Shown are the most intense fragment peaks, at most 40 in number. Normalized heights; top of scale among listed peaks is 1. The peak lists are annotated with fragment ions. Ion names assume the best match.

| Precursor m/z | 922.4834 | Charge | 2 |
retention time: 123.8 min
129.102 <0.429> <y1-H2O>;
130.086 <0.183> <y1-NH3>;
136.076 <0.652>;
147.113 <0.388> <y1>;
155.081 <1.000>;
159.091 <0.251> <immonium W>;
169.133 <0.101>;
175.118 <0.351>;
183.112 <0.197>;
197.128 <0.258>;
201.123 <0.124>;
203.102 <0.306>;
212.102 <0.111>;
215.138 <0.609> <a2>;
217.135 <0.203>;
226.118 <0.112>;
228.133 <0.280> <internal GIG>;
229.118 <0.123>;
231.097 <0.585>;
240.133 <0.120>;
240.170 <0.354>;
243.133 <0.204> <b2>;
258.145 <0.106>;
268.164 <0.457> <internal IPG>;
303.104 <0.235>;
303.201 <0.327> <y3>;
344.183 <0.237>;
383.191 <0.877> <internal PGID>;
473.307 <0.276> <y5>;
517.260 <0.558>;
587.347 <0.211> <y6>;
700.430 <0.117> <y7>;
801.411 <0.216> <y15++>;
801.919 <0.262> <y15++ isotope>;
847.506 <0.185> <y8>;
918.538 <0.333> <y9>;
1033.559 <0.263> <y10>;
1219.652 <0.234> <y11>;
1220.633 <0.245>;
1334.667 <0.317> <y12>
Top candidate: EIPGIDWDAFLNGIGVK
Estimated probability: 0.99
Mods: none | Elemental formula: C86H130N20O25 | Intensity explained: 52% | Bond coverage: 11 of 16 | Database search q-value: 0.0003 | Order not fixed by the main ion series: E1-I2, P3-I5, G13-I14, G15-V16

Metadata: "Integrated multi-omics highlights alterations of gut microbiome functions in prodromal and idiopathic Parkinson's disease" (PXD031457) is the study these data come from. Enzyme: trypsin. Which instrument? Q Exactive HF.